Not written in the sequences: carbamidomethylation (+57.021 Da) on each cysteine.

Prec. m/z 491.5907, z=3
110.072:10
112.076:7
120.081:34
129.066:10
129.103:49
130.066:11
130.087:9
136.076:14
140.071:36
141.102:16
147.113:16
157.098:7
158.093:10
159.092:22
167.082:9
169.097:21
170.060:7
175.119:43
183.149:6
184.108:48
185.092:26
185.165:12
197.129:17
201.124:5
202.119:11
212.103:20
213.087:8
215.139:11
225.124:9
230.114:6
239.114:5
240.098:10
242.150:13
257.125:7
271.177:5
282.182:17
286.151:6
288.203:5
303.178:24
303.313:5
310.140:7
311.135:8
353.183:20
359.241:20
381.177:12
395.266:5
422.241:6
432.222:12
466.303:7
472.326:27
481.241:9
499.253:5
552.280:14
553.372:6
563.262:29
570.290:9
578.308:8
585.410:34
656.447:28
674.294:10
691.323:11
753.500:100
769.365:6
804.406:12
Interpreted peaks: 175.119 is y1 | 303.178 is y2 | 432.222 is y3 | 563.262 is y4 | 691.323 is y5 | 804.406 is y6 | 499.253 is b4 | 570.290 is b5 | 158.093 is y1-NH3 | 286.151 is y2-NH3 | 674.294 is y5-NH3 | 225.124 is b2-H2O | 353.183 is b3-H2O | 481.241 is b4-H2O | 552.280 is b5-H2O | 215.139 is a2
Best candidate: ELQQAVLQMEQR [very high]
Precursor mass error: +3.4 ppm | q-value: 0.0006 | Protein's organism: Mus musculus | Order taken from the database: E1-Q4
Looks chimeric with: QTPALIAIR, 2+, precursor 491.81. Ions: 230.114 is b2 | 288.203 is y2 | 359.241 is y3 | 472.326 is y4 | 585.410 is y5 | 656.447 is y6 | 753.500 is y7

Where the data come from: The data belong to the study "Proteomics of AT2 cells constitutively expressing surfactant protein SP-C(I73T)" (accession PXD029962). The material is from Mus musculus. Proteomic comparison of isolated lung alveolar type 2 cells from postnatal day 21 mice. Mice carry the surfactant protein C I73T knock-in mutation, with or without AT2-specific Emc3 deletion, and are compared with controls. The aim is to see how Emc3 loss changes the proteome altered by the mutation. The sample: strain: C57BL/6J; material: isolated lung alveolar type 2 cells; genotype: Sftpc I73T knock-in (I73T/CreERT). The protein sample was treated with trypsin for digestion. Mass spectrometer Q Exactive HF, fragmentation HCD.